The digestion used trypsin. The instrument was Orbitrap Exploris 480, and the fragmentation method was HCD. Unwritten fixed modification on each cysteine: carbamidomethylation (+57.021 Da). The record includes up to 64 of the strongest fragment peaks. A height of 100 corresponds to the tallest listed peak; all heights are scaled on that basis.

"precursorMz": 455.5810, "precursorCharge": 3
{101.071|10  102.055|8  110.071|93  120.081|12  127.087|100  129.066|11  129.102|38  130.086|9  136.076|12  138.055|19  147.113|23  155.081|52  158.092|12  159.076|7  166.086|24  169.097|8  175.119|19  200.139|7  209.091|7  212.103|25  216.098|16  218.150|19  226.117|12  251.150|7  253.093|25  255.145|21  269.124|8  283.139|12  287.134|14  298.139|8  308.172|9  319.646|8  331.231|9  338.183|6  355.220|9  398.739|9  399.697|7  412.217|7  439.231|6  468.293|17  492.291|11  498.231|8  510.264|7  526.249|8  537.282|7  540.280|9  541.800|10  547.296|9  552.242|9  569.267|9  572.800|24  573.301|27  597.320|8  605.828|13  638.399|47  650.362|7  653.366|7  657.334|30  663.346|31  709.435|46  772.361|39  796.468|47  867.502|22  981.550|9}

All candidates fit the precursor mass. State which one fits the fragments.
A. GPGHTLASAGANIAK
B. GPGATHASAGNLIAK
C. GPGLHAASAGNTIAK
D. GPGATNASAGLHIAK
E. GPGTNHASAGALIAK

The answer is GPGATNASAGLHIAK, option D. Matched b and y ions: 6 for A, 9 for B, 6 for C, 18 for D and 6 for E.

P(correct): 0.99
Assignments:
- 147.113: y1 +K
- 218.150: y2 +A
- 331.231: y3 +I
- 468.293: y4 +H
- 638.399: y6 +GL
- 709.435: y7 +A
- 355.220: y7^2
- 796.468: y8 +S
- 398.739: y8^2
- 867.502: y9 +A
- 981.550: y10 +N
- 541.800: y11^2 +T
- 605.828: y13^2 +GA
- 155.081: b2 +GP
- 212.103: b3 +G
- 283.139: b4 +A
- 498.231: b6 +TN
- 569.267: b7 +A
- 129.102: y1-H2O
- 130.086: y1-NH3
- 200.139: y2-H2O
- 597.320: y13-NH3^2
- 552.242: b7-NH3
- 127.087: a2
- 255.145: a4
- 101.071: int. GA-CO
- 129.066: int. GA
- 159.076: int. AS
- 216.098: int. TN
- 226.117: int. PGA
- 251.150: int. LH
- 269.124: int. ATN-H2O
- 287.134: int. ATN
- 308.172: int. GLH
- 110.071: Imm-H